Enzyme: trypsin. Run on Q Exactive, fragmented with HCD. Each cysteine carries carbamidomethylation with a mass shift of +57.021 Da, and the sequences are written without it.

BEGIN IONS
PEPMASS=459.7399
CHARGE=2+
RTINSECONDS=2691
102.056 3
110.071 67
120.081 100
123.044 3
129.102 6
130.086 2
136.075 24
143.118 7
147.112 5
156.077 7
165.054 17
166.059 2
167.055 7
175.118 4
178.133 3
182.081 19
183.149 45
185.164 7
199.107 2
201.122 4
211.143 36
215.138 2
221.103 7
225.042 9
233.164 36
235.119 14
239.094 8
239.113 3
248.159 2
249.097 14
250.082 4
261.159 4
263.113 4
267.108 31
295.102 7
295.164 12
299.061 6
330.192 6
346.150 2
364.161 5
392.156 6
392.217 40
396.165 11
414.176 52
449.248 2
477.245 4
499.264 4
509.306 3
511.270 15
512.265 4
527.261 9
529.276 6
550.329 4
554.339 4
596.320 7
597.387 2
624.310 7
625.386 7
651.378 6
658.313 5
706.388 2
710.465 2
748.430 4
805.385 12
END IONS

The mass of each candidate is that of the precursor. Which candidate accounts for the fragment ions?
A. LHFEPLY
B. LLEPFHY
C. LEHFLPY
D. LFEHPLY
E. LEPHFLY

D
Totals of matched b and y ions: 6 for A, 2 for B, 4 for C, 9 for D and 5 for E.

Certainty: very strong
Labelled peaks:
ion	m/z
imm E	102.056
imm H	110.071
imm F	120.081
imm Y	136.075
y1	182.081
int. PL-CO	183.149
int. PL	211.143
a2	233.164
int. HP	235.119
int. EH-CO	239.113
int. EH-H2O	249.097
b2	261.159
int. EH	267.108
y2	295.164
int. EHP-H2O	346.150
int. EHP	364.161
y3	392.217
int. FEH-H2O	396.165
int. FEH	414.176
int. EHPL	477.245
a4	499.264
b4	527.261
y4	529.276
a5	596.320
b5	624.310
y5	658.313
y6	805.385